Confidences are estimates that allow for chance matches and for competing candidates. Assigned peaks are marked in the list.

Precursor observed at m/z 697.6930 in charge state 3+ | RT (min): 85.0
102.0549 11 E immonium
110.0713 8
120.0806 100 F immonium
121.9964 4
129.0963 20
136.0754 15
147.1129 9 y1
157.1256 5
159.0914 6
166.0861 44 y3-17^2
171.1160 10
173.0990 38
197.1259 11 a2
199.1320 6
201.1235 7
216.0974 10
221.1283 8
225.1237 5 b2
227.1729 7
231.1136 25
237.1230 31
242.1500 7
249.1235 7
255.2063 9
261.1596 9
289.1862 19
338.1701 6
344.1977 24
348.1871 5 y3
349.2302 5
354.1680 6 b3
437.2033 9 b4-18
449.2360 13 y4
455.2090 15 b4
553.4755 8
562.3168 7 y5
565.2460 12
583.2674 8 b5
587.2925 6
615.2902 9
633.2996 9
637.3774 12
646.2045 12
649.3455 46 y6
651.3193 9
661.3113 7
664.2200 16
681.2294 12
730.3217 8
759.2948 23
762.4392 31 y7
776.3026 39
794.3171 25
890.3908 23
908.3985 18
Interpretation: [Gln->pyro-Glu]-QIETQFGSLDNLISLTNSK
Probability correct: 99%
Calculated mass: 2090.0532 Da
Precursor error: +1.9 ppm
Share of listed intensity explained: 37%
Precursor neutral mass: 2090.057 Da

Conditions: enzyme=trypsin.